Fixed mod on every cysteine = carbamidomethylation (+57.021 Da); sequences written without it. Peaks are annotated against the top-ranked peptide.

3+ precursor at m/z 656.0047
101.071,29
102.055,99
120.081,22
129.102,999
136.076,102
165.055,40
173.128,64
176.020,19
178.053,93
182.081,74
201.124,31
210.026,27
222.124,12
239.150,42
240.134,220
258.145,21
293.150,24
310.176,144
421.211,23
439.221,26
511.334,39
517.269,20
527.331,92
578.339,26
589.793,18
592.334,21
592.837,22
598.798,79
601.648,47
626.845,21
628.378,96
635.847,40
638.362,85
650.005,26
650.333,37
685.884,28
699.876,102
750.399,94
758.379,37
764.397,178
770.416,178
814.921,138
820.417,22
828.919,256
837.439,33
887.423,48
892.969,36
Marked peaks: y1+ (182.081) | y2+ (310.176) | y3+ (439.221) | y10++ (598.798) | b5+ (527.331) | b7+ (770.416) | b11++ (592.334) | b12++ (635.847) | b13++ (699.876) | b14++ (764.397) | b15++ (828.919) | b16++ (892.969) | y2-NH3+ (293.150) | y3-H2O+ (421.211) | y10-H2O++ (589.793) | b2-NH3+ (239.150) | b2-NH3++ (120.081) | b6-NH3+ (638.362) | b12-H2O++ (626.845) | prec-H2O+++ (650.005) | prec-NH3+++ (650.333) | internal VT-CO (173.128) | internal VT (201.124) | internal EK-H2O (240.134) | internal EK (258.145) | imm. Q (101.071) | imm. E (102.055) | imm. Y (136.076) | b11++ 13C (592.837)
Sequence: VRVTAQDARSVSQEEKY
Probability correct: 99%
Modifications: none; Elemental formula: C82H136N26O30; Cleavages seen: 8 of 16; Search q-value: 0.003; Measured neutral mass: 1964.992 Da; Order not fixed by the main ion series: V1-A5, Q6-D7, A8-V11

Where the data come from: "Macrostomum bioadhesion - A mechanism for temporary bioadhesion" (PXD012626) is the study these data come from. The sample comes from Macrostomum lignano. Sample conditions: strain: DV1; material: adhesive footprints. For digestion, chymotrypsin was used. The peptide ions were fragmented by HCD; the mass spectrometer was Q Exactive.